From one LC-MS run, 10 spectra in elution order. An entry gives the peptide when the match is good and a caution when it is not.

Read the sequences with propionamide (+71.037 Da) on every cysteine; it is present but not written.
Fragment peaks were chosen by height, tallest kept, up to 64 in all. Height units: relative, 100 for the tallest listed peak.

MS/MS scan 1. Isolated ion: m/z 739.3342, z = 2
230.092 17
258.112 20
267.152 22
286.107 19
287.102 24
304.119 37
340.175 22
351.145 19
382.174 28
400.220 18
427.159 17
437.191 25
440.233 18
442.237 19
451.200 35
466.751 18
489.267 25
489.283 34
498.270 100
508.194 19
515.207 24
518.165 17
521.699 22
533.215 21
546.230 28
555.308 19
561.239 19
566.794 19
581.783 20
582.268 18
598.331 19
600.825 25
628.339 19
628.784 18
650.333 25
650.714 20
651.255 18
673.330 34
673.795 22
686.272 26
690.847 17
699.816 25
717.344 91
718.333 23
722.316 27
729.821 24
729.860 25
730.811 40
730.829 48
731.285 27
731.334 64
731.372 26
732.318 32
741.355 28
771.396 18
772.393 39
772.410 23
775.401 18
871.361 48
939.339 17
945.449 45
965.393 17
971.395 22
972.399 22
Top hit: TSDTQCSSVPEPR (high)
Elemental formula: C58H96N18O25S
From protein: CUB and sushi domain-containing protein 1 (CSMD1, Q96PZ7)
Explained peaks: 498.270 [y4], 771.396 [y7 +SSV], 945.449 [y8 +C], 304.119 [b3 +TSD], 533.215 [b5 +TQ], 286.107 [b3-18], 515.207 [b5-18], 730.811 [precursor-17^2+]

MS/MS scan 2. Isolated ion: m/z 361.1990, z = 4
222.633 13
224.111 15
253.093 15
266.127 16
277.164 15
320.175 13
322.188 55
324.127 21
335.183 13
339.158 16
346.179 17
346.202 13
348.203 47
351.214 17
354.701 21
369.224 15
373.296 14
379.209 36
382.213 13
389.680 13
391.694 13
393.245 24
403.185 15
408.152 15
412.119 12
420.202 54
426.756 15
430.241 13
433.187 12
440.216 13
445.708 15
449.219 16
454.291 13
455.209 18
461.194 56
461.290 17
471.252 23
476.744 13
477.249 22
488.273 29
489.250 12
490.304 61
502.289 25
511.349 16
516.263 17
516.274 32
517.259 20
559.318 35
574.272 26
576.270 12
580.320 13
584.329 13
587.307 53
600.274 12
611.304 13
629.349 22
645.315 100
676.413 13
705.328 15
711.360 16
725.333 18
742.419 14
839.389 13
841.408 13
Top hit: IGHALHAHDPVFK (high)
Elemental formula: C67H100N20O16
From protein: Phytanoyl-CoA dioxygenase domain-containing protein 1 (PHYHD1, Q5SRE7)
Explained peaks: 393.245 [y3 +VFK], 490.304 [y4 +P], 379.209 [b4], 629.349 [b6 +LH], 476.744 [b9^2+ +AHD], 516.263 [b10-18^2+], 351.214 [a4]

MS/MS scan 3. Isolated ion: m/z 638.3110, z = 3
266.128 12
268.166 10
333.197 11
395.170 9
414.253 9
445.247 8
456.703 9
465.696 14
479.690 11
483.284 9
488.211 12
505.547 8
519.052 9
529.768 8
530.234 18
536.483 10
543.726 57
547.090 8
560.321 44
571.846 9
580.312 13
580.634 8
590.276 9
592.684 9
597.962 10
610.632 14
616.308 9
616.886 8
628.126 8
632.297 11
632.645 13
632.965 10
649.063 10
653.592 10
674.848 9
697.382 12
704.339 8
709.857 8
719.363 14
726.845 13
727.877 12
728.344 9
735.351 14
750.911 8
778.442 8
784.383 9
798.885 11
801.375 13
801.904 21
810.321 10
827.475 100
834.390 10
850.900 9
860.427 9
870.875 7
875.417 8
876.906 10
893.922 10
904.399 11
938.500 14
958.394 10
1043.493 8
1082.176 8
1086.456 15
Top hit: CHFSTSSHQPAVVQWK (high)
Elemental formula: C85H125N25O24S
From protein: Immunoglobulin-like domain-containing receptor 2 (ILDR2, Q71H61)
Explained peaks: 333.197 [y2 +WK], 560.321 [y4 +VQ], 827.475 [y7 +PAV], 727.877 [y13^2+], 958.394 [b8], 479.690 [b8^2+], 1086.456 [b9 +Q], 543.726 [b9^2+], 726.845 [b13^2+], 938.500 [y8-17], 719.363 [y13-17^2+], 632.297 [precursor-18^3+], 632.645 [precursor-17^3+], 268.166 [int(PAV)]

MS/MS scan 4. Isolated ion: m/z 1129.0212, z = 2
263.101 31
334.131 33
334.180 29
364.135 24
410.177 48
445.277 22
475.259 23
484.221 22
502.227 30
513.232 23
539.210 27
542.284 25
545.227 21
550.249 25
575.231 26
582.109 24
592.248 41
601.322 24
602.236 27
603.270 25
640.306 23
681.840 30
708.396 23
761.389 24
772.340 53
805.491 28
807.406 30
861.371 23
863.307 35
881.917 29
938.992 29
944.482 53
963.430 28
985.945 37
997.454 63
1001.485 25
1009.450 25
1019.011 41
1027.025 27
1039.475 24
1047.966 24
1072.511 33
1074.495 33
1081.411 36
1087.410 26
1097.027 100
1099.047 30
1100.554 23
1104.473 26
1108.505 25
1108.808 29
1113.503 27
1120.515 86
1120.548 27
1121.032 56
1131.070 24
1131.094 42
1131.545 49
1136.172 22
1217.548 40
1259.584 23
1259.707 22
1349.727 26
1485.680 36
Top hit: DFFSM[Oxidation]KPEWENLNQSNVR (high)
Elemental formula: C99H145N27O32S
From protein: Solute carrier family 12 member 5 (SLC12A5, Q9H2X9)
Explained peaks: 475.259 [y4], 944.482 [y8], 1259.584 [y10 +WE], 1485.680 [y12 +PE], 807.406 [y13^2+ +K], 263.101 [b2 +DF], 410.177 [b3 +F], 772.340 [b6 +SM[Oxidation]K], 1120.515 [precursor-17^2+]

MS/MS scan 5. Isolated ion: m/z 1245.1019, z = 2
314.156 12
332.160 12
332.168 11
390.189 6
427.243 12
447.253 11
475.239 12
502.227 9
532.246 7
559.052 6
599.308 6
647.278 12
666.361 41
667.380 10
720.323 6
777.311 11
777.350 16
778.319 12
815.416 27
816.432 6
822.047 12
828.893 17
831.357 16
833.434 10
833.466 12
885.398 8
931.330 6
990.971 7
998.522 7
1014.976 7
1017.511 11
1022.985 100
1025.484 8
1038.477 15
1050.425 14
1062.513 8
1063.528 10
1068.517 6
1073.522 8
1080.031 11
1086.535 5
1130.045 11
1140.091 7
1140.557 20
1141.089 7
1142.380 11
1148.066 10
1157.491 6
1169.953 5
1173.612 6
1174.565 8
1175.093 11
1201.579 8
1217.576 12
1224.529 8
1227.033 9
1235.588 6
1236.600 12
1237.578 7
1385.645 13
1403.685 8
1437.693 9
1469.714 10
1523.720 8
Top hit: VMTIPYQPMPASSPVICAGGQDR (high)
Elemental formula: C107H173N29O33S3
From protein: Poly(rC)-binding protein 1 (PCBP1, Q15365)
Explained peaks: 532.246 [y5], 1086.535 [y10], 828.893 [y16^2+], 1022.985 [y19^2+ +PYQ], 1130.045 [y21^2+ +TI], 332.160 [b3 +VMT], 833.434 [b7], 1403.685 [b13], 1068.517 [y10-18], 314.156 [b3-18], 427.243 [b4-18], 815.416 [b7-18], 1140.557 [b10-18], 1385.645 [b13-18], 1236.600 [precursor-17^2+]

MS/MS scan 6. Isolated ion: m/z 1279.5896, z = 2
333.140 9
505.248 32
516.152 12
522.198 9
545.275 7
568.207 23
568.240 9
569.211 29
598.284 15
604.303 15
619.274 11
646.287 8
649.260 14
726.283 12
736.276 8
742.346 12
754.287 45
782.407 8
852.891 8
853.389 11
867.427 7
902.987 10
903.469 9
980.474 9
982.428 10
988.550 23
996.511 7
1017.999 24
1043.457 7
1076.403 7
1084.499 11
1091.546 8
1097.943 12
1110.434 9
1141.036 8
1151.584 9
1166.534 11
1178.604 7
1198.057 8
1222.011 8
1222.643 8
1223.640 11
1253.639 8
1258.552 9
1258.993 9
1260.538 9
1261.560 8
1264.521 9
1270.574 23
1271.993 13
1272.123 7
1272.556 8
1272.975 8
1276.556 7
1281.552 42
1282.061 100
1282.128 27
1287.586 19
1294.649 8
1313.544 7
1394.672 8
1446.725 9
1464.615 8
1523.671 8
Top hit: CTEYWPEEQVAYDGVEITVQK (high)
Elemental formula: C114H168N26O39S
From protein: Tyrosine-protein phosphatase non-receptor type 5 (PTPN5, P54829)
Explained peaks: 988.550 [y9], 1151.584 [y10 +Y], 1222.643 [y11 +A], 568.207 [b4], 754.287 [b5 +W], 736.276 [b5-18], 1270.574 [precursor-18^2+], 1223.640 [y11 13C]

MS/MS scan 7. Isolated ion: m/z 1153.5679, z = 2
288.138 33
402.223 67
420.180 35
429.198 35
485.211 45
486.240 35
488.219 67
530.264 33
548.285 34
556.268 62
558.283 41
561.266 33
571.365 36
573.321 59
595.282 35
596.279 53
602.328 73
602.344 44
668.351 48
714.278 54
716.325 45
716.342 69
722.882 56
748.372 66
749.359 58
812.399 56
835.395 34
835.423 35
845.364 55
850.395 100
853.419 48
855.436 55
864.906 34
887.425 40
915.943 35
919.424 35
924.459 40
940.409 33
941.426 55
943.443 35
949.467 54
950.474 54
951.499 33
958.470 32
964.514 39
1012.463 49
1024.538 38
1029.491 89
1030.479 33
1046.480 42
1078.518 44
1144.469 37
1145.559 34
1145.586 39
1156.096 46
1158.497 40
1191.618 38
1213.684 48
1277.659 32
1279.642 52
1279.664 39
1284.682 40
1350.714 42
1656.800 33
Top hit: CIEALDELASLQVTM[Oxidation]QQAQK (very high)
Elemental formula: C96H164N26O35S2
From protein: PC4 and SFRS1-interacting protein (PSIP1, O75475)
Explained peaks: 602.328 [y5], 749.359 [y6 +M[Oxidation]], 850.395 [y7 +T], 949.467 [y8 +V], 1277.659 [y11 +SLQ], 853.419 [y15^2+], 288.138 [b2 +CI], 488.219 [b4 +EA], 716.325 [b6 +LD], 845.364 [b7 +E], 958.470 [b8 +L], 1029.491 [b9 +A], 1284.682 [y12-64], 722.882 [y13-17^2+], 429.198 [int(EALD)], 950.474 [y8 13C]

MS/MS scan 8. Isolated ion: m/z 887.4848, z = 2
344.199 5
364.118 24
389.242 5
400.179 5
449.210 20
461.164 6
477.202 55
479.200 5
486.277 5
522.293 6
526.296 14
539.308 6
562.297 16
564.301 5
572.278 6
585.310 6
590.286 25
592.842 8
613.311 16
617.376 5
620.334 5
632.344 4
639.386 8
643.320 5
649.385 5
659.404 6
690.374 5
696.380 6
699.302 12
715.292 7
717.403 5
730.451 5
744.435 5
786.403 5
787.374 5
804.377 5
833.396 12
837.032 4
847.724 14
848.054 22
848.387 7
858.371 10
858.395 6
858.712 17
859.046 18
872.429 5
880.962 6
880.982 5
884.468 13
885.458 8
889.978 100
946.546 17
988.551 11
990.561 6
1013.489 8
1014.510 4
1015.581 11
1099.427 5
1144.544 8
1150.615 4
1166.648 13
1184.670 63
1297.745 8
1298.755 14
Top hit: SM[Oxidation]EILPVGTLNVM[Oxidation]LPK (high)
Elemental formula: C78H136N18O24S2
From protein: Oxysterol-binding protein-related protein 6 (OSBPL6, Q9BZF3)
Explained peaks: 717.403 [y6], 988.551 [y9 +GTL], 1184.670 [y11 +PV], 592.842 [y11^2+], 1297.745 [y12 +L], 649.385 [y12^2+], 364.118 [b3 +SM[Oxidation]E], 477.202 [b4 +I], 590.286 [b5 +L], 786.403 [b7 +PV], 486.277 [y4-18], 1166.648 [y11-18], 572.278 [b5-18], 449.210 [a4]
Another precursor seems to contribute: KPDCDDWESGLNAM[Oxidation]ECALHLEK, charge 3, m/z 888.06; its peaks: 389.242 [y3], 526.296 [y4], 639.386 [y5], 884.468 [y7]

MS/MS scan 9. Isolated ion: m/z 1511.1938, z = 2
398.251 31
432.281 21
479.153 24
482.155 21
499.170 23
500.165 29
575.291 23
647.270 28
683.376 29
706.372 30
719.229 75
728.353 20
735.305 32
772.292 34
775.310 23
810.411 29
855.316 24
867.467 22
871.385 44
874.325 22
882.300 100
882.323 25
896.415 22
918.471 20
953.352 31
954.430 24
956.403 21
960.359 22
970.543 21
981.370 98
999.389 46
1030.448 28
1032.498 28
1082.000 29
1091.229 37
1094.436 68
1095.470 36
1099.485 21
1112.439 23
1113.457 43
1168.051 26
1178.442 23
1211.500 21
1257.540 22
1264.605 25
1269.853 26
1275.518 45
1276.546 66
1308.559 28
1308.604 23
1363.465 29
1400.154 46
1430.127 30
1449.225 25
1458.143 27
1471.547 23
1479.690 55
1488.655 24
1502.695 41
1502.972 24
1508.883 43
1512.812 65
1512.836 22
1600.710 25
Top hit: EPSM[Oxidation]M[Oxidation]EYVLYPLDLYNDSAYYALTK (low)
Explained peaks: 432.281 [y4], 1308.604 [y11], 999.389 [b8], 1275.518 [b10 +LY], 1600.710 [b13 +PLD], 719.229 [b6-18], 882.300 [b7-18], 981.370 [b8-18], 1094.436 [b9-18], 1257.540 [b10-18], 1502.695 [precursor-17^2+]

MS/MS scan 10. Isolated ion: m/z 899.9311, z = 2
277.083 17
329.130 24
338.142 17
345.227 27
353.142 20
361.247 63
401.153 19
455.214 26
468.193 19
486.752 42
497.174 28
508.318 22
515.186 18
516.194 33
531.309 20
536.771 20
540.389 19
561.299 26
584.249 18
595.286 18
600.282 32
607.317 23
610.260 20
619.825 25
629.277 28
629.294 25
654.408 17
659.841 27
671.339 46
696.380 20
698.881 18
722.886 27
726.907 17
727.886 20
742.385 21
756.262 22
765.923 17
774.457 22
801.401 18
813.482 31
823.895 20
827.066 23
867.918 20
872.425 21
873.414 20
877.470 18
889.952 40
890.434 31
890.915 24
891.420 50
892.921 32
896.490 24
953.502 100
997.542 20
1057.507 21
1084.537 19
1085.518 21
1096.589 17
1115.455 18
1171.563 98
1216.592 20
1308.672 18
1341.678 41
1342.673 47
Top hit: [Gln->pyro-Glu]-QTELEM[Oxidation]ADLNFFTLK (high)
Elemental formula: C81H123N17O27S
From protein: Adenylate cyclase type 1 (ADCY1, Q08828)
Explained peaks: 361.247 [y3 +TLK], 508.318 [y4 +F], 997.542 [y8], 455.214 [b4], 584.249 [b5 +E], 890.915 [precursor-18^2+], 891.420 [precursor-17^2+]

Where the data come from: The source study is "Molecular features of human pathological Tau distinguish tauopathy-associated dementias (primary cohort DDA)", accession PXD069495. Species sampled: Homo sapiens. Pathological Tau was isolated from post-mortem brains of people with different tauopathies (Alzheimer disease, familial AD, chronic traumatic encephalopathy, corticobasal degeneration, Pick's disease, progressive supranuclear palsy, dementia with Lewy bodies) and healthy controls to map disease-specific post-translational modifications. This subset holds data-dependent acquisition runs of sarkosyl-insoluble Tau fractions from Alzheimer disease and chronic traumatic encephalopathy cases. Recorded for this sample: material: cerebral cortex; clinical group: chronic traumatic encephalopathy; extract: sarkosyl-insoluble fraction. Enzyme used for proteolysis: trypsin. Data were collected on timsTOF Pro.